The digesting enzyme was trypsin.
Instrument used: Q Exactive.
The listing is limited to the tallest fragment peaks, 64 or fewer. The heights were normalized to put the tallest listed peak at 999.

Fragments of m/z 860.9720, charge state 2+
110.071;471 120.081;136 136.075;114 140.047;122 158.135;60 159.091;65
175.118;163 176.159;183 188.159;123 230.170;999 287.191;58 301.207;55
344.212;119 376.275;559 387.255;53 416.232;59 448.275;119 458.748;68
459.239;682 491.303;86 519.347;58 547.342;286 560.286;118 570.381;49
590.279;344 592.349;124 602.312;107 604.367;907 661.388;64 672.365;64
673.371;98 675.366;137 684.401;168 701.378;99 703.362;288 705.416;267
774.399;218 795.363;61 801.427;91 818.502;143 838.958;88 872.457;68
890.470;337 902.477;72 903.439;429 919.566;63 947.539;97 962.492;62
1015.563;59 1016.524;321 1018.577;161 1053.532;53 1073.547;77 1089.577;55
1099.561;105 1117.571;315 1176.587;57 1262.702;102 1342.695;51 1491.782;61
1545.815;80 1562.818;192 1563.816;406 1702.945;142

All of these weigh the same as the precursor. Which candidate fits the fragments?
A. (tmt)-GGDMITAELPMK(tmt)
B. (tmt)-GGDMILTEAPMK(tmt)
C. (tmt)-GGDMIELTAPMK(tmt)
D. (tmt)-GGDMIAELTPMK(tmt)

D, namely (tmt)-GGDMIAELTPMK(tmt). b and y ions with a match: 10 for A, 10 for B, 10 for C and 16 for D.

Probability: 0.99
Labelled peaks: {"230.170": "cleaved tag", "604.367": "y3", "459.239": "b3", "376.275": "y1", "903.439": "b7", "590.279": "b4", "1016.524": "b8", "1117.571": "b9", "703.362": "b5", "705.416": "y4", "774.399": "b6", "1018.577": "y7", "818.502": "y5", "675.366": "a5", "344.212": "b2", "1099.561": "b9-H2O", "1262.702": "y9", "947.539": "y6", "287.191": "b1", "1089.577": "a9"}